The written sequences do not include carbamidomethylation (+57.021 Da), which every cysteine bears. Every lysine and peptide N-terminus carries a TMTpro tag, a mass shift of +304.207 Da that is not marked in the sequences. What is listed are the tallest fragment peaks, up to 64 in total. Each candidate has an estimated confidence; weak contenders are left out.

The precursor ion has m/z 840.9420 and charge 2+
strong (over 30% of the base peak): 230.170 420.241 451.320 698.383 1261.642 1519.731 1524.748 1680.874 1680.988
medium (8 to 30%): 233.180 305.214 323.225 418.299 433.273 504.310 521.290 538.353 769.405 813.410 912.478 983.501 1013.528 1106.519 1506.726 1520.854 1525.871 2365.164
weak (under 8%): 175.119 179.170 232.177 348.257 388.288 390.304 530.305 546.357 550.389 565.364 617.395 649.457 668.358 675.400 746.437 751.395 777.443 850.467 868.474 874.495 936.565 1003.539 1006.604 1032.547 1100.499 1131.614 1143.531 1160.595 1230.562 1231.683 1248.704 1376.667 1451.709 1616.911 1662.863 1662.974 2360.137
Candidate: N[+0.9840]TFTVDCSK (confidence 99%)
Elemental formula: C60[13C]14H119N13[15N]4O24S; Calculated mass: 1679.8686 Da; Error: +0.5 ppm; Matched intensity: 49%; Backbone bonds with an ion: 8 of 8; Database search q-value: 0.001; Organism: Python bivittatus; Precursor neutral mass: 1679.869 Da
Marked peaks: 420.241: b(1); 1680.874: prec; 1261.642: y(8); 451.320: y(1); 698.383: y(3); 305.214: tag ion; 983.501: b(6); 813.410: y(4); 538.353: y(2); 521.290: b(2); 1013.528: y(6); 912.478: y(5); 769.405: b(4); 868.474: b(5); 1160.595: y(7); 668.358: b(3); 850.467: b(5)-H2O; 751.395: b(4)-H2O; 1143.531: b(7); 1230.562: b(8)

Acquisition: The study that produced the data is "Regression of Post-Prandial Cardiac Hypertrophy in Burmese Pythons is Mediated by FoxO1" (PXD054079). Material from Python bivittatus was analysed. Proteolysis: trypsin. The mass spectrometer was Q Exactive HF-X. These are deconvoluted peaks, so an ion of higher charge, the precursor included, can appear at its 1+ m/z.